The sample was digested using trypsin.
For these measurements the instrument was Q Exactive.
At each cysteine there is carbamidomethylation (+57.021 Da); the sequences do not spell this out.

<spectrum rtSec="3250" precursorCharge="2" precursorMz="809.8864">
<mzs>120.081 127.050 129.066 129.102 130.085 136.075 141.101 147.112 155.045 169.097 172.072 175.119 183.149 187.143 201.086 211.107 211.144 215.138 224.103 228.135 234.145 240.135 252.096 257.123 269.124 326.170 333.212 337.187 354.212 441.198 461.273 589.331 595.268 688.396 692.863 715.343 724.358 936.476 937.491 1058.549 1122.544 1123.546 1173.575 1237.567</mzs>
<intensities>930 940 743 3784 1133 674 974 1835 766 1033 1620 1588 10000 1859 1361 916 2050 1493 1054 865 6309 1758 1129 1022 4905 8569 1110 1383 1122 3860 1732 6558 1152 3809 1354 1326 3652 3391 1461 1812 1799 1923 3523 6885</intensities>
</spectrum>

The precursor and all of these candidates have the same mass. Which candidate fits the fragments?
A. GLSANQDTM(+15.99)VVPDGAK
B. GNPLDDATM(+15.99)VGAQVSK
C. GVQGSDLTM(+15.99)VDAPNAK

B, sequence GNPLDDATM(+15.99)VGAQVSK.

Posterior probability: 0.90
Assignments: 183.149 (internal PL-CO) | 326.170 (internal PLD) | 1237.567 (y12+) | 589.331 (y6+) | 234.145 (y2+) | 269.124 (b3+) | 441.198 (internal PLDD) | 688.396 (y7+) | 129.102 (y1-H2O+) | 724.358 (y14++) | 1173.575 (y12-CH4SO+) | 936.476 (y9+) | 211.144 (internal PL) | 1123.546 (y11+ M+1) | 147.112 (y1+) | 1058.549 (y11-CH4SO+) | 1122.544 (y11+) | 461.273 (y4+) | 172.072 (b2+) | 715.343 (y14-H2O++) | 130.085 (y1-NH3+) | 252.096 (b3-NH3+) | 333.212 (y3+) | 257.123 (internal GAQ) | 228.135 (internal QV) | 155.045 (b2-NH3+) | 129.066 (internal GA)